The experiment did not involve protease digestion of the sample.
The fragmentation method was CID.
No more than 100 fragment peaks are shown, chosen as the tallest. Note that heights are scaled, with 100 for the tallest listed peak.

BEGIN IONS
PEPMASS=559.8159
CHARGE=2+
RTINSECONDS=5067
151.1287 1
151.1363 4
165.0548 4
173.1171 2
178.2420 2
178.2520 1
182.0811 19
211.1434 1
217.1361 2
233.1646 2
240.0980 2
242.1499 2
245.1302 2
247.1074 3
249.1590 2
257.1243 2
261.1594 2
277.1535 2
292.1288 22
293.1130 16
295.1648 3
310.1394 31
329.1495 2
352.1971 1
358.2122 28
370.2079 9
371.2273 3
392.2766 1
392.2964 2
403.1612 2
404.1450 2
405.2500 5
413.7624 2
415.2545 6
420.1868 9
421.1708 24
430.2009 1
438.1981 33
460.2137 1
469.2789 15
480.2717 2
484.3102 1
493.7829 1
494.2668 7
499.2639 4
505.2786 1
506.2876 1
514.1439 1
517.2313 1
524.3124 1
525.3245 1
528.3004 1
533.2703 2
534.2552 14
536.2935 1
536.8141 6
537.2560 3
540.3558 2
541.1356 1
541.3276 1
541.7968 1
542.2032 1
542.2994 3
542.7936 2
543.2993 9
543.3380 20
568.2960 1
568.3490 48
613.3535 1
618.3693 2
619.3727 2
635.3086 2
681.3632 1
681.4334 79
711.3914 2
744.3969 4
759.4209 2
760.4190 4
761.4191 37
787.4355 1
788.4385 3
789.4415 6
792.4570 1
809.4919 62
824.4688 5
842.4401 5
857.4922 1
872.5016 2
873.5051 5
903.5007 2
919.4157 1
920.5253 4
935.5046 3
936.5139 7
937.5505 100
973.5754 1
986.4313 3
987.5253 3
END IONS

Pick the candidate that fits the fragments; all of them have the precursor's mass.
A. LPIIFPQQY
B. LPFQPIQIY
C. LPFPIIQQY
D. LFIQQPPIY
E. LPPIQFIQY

C
Series b and y, matched ions: 7 for A, 7 for B, 10 for C, 5 for D and 5 for E.

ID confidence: very high, 98%
Peak annotations:
y1	182.0811
b2	211.1434
IQ internal	242.1499
PF internal	245.1302
QQ internal	257.1243
y2-18	292.1288
y2-17	293.1130
y2	310.1394
b3	358.2122
IQQ internal	370.2079
y3-18	420.1868
y3-17	421.1708
y3	438.1981
y4-18	533.2703
y4-17	534.2552
a5	540.3558
b5	568.3490
b6	681.4334
y6-17	744.3969
y6	761.4191
b7	809.4919
b8-17	920.5253
b8	937.5505